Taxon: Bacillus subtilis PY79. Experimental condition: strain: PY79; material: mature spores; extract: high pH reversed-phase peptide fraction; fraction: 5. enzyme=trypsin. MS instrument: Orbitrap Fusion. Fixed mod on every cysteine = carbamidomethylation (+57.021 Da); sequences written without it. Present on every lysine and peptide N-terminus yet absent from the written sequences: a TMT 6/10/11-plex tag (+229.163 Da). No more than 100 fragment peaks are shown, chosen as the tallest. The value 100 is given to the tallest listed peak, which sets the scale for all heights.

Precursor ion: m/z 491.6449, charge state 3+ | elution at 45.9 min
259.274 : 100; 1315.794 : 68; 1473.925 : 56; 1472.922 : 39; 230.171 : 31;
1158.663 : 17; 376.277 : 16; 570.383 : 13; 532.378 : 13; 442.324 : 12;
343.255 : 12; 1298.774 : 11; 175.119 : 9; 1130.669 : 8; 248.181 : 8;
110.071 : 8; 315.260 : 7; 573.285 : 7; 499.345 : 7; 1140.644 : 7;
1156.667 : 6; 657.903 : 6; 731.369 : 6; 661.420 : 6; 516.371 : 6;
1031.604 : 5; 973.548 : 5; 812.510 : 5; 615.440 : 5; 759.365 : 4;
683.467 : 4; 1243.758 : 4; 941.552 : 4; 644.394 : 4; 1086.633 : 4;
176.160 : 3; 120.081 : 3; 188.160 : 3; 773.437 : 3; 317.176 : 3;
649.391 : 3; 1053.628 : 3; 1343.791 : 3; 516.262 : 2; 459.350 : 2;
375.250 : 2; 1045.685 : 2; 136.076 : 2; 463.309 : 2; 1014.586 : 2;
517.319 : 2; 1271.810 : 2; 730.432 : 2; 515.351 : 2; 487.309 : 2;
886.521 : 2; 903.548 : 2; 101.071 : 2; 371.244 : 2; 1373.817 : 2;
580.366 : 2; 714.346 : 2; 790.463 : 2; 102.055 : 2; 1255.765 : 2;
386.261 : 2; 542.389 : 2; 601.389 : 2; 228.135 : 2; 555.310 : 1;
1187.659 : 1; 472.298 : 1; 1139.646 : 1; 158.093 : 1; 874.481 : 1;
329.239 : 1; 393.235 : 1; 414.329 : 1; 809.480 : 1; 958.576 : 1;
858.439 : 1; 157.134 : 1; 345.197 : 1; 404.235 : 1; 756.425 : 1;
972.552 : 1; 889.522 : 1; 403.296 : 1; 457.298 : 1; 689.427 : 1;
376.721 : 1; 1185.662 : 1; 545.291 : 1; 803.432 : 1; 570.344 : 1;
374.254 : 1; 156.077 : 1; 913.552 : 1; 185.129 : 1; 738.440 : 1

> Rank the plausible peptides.
LVQLEEKR 0.99

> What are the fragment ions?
{"101.07": "Q immonium", "102.06": "E immonium", "158.09": "y(1)-NH3", "175.12": "y(1)", "230.17": "intact tag", "315.26": "a(1)", "343.26": "b(1)", "414.33": "a(2)", "442.32": "b(2)", "515.35": "y(2)-NH3", "532.38": "y(2)", "542.39": "a(3)", "570.38": "b(3)", "644.39": "y(3)-NH3", "661.42": "y(3)", "683.47": "b(4)", "773.44": "y(4)-NH3", "790.46": "y(4)", "812.51": "b(5)", "886.52": "y(5)-NH3", "903.55": "y(5)", "913.55": "a(6)", "941.55": "b(6)", "1014.59": "y(6)-NH3", "1031.60": "y(6)", "1130.67": "y(7)", "1472.92": "prec", "1473.93": "prec isotope"}

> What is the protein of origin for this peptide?
Surfactin synthase subunit 2 (srfAB, Q04747), residues 1167 to 1174.

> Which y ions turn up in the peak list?
y1, y2, y3, y4, y5, y6 and y7.

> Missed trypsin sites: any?
It contains 1, located after K7.